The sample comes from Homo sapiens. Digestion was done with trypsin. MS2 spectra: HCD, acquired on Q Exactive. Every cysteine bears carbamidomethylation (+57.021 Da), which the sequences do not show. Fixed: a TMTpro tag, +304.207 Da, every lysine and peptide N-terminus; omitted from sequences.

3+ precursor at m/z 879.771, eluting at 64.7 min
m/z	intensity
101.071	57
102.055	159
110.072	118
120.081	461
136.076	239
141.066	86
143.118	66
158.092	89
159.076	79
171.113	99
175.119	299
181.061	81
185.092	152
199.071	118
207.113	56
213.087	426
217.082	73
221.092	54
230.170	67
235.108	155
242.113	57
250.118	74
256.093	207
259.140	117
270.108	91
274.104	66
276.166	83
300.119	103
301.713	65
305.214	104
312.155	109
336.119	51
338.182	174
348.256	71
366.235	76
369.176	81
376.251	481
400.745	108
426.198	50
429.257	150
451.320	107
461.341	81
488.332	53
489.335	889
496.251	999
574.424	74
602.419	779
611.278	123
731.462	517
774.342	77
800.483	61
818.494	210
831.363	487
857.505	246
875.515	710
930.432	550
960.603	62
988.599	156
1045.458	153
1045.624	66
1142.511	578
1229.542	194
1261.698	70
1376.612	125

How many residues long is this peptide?
Residues: 22.

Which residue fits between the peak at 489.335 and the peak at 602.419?
Between the peaks lies a gap of 113.084, matching leucine or isoleucine (L/I), for which the residue mass is 113.084.

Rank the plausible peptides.
1) ALIESGLGTDFSPDVGYN[+0.9840]GYTR [99%]

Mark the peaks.
imm(E) = 102.055; imm(F) = 120.081; imm(Y) = 136.076; internal GT-H2O = 141.066; internal GL-CO = 143.118; y_1-NH3 = 158.092; internal GT = 159.076; internal GL = 171.113; y_1 = 175.119; internal SP = 185.092; internal ES-H2O = 199.071; internal FS-CO = 207.113; internal PD = 213.087; internal ES = 217.082; internal GY = 221.092; internal FS = 235.108; internal ESG-H2O = 256.093; y_2-NH3 = 259.140; internal ESG = 274.104; y_2 = 276.166; internal SPD = 300.119; cleaved tag = 305.214; internal PDV = 312.155; internal GYN[+0.9840] = 336.119; a_1 = 348.256; internal PDVG = 369.176; b_1 = 376.251; a_2 = 461.341; b_2 = 489.335; y_4 = 496.251; a_3 = 574.424; b_3 = 602.419; y_5 = 611.278; b_4 = 731.462; y_6 = 774.342; b_5-H2O = 800.483; b_5 = 818.494; y_7 = 831.363; b_6-H2O = 857.505; b_6 = 875.515; y_8 = 930.432; a_7 = 960.603; b_7 = 988.599; y_9 = 1045.458; b_8 = 1045.624; y_10 = 1142.511; y_11 = 1229.542; b_10 = 1261.698; y_12 = 1376.612

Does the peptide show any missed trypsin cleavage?
No site was missed.

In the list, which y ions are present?
y1, y2, y4, y5, y6, y7, y8, y9, y10, y11 and y12.

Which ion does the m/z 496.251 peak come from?
The ion observed at m/z 496.251 is y_4. It represents the last 4 residues (GYTR), charge 1+.